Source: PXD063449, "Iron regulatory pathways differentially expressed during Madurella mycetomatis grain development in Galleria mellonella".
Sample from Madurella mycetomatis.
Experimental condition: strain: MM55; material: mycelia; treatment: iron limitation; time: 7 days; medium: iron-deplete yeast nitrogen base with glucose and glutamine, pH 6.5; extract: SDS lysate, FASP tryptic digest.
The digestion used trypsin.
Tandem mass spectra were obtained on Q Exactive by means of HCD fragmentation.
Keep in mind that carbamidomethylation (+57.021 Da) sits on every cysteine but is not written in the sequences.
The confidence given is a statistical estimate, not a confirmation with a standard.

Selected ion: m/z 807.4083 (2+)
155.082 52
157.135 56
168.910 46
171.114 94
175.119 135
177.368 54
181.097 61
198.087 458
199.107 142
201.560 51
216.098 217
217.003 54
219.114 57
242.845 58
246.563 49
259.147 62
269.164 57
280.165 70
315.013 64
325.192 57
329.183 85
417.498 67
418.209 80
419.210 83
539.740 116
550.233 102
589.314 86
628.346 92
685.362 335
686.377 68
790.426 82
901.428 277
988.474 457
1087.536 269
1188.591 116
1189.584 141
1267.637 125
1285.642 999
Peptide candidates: {"GSAIPTVSSEGPVQER": 0.99}
Mods: none | Formula: C67H112N20O26 | Mass error: -2.2 ppm | Bonds covered: 9 of 15 | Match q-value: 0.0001 | Neutral mass: 1612.802 Da | Order taken from the database: G1-A3, S9-E10, P12-E15
Assignments:
155.082 52 internal GP
157.135 56 none
168.910 46 none
171.114 94 internal PT-CO
175.119 135 y1
177.368 54 none
181.097 61 internal PT-H2O
198.087 458 b3-H2O
199.107 142 internal PT
201.560 51 none
216.098 217 b3
217.003 54 none
219.114 57 none
242.845 58 none
246.563 49 none
259.147 62 none
269.164 57 none
280.165 70 none
315.013 64 none
325.192 57 none
329.183 85 b4
417.498 67 none
418.209 80 none
419.210 83 none
539.740 116 none
550.233 102 none
589.314 86 none
628.346 92 y5
685.362 335 y6
686.377 68 none
790.426 82 none
901.428 277 y8
988.474 457 y9
1087.536 269 y10
1188.591 116 y11
1189.584 141 y11 13C
1267.637 125 y12-H2O
1285.642 999 y12